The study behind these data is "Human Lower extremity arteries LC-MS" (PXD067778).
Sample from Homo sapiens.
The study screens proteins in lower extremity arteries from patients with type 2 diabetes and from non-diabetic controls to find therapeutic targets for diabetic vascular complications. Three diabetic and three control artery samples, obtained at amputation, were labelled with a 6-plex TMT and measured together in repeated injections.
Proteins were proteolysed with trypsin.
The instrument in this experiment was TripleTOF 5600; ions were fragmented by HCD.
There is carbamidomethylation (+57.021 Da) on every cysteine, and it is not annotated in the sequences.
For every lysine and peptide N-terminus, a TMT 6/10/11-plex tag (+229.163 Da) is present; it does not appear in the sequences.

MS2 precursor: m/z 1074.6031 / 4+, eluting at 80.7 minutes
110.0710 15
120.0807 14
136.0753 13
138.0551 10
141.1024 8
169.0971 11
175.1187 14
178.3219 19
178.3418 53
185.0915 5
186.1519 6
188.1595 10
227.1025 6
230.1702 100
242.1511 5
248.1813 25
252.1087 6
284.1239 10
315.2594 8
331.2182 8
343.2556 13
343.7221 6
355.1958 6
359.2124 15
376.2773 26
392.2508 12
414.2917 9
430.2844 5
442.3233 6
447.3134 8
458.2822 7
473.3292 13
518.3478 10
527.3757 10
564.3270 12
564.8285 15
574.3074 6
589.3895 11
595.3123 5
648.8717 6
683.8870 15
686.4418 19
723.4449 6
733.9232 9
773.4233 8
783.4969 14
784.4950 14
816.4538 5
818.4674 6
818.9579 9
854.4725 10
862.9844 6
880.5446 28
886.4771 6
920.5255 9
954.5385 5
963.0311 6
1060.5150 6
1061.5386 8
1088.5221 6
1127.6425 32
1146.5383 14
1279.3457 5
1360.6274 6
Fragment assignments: 376.2773 is y1 +K; 447.3134 is y2 +A; 518.3478 is y3 +A; 589.3895 is y4 +A; 686.4418 is y5 +P; 343.7221 is y5++; 783.4969 is y6 +P; 392.2508 is y6++; 880.5446 is y7 +P; 1127.6425 is b8; 564.3270 is b8++; 683.8870 is b11++ +PAA; 862.9844 is b15++; 963.0311 is b17++ +LS; 430.2844 is y2-NH3; 818.4674 is b14-H2O++; 818.9579 is b14-NH3++; 854.4725 is b15-NH3++; 954.5385 is b17-NH3++; 242.1511 is int AAV; 284.1239 is int DPA; 136.0753 is imm Y; 230.1702 is whole tag; 564.8285 is b8++ isotope
Assignment: YRLPPGVDPAAVTSALSPEGVLSIQAAPASAQAPPPAAAK [very likely]
Molecular formula: C188[13C]8H318N48[15N]2O57
Precursor error: +2.4 ppm
Backbone bonds with an ion: 11 of 39
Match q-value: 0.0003
Neutral mass: 4294.383 Da